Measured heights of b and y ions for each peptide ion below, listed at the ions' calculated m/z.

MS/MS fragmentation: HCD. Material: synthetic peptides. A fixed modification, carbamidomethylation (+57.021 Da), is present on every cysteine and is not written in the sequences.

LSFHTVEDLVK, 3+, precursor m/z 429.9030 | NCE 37
{147.113, 100}[y1+]  {201.123, 33}[b2+]  {246.181, 44}[y2+]
{359.265, 17}[y3+]  {470.759, 15}[y8++]  {474.292, 13}[y4+]
{485.251, 4}[b4+]  {544.293, 4}[y9++]  {586.298, 3}[b5+]
{603.335, 14}[y5+]  {702.403, 16}[y6+]  {803.451, 36}[y7+]
{814.409, 4}[b7+]  {929.436, 10}[b8+]  {940.510, 8}[y8+]

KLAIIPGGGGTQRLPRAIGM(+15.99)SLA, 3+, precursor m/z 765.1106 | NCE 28
{242.186, 8}[b2+]  {313.223, 7}[b3+]  {426.307, 15}[b4+]
{539.392, 23}[b5+]  {829.444, 3}[y17++]  {877.970, 100}[y18++]
{934.512, 26}[y19++]  {991.054, 12}[y20++]  {1026.573, 38}[y21++]
{1083.115, 15}[y22++]

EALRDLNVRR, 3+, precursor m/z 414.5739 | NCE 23
{175.119, 9}[y1+]  {215.648, 2}[y3++]  {272.669, 2}[y4++]
{329.211, 100}[y5++]  {331.220, 1}[y2+]  {386.725, 6}[y6++]
{470.272, 1}[b4+]  {521.317, 2}[y8++]  {534.301, 13}[b9++]
{556.836, 1}[y9++]  {585.299, 29}[b5+]